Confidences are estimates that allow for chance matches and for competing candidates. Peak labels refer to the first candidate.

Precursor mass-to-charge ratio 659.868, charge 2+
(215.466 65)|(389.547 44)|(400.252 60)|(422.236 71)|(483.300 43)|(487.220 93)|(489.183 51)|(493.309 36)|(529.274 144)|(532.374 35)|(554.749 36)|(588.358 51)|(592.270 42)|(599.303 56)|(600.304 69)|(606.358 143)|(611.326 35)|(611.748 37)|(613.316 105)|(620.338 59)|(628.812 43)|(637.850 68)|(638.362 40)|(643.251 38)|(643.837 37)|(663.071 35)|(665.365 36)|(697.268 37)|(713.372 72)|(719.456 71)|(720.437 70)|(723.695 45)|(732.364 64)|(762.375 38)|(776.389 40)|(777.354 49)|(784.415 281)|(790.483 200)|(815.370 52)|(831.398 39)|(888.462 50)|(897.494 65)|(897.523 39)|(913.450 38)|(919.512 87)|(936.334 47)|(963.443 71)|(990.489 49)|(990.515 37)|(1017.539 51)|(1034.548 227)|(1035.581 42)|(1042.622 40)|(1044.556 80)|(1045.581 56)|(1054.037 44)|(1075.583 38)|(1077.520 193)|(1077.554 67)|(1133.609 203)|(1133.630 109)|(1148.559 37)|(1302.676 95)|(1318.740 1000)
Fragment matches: y3+ = 422.236, y5+ = 606.358, y6+ = 719.456, y7+ = 790.483, y8+ = 919.512, y9+ = 1034.548, y10+ = 1133.630, b5+ = 600.304, b6+ = 713.372, b7+ = 784.415, b8+ = 897.494, b9+ = 1044.556, y9-NH3+ = 1017.539
Possible peptides:
1) (cam)-KVDEAIALFQK (50%)
2) K(cam)VDEAIALFQK (40%)
Source protein: Valine--tRNA ligase (Vars1, Q9Z1Q9); Protein positions: 1251-1261; Organism: Mus musculus

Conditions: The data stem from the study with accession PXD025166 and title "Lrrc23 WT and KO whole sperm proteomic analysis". This sample is of Mus musculus origin. Conditions of this sample: material: sperm; genotype: wild type; extract: urea lysate, trypsin digest. Peptides were produced with trypsin as the protease. Which instrument? timsTOF Pro.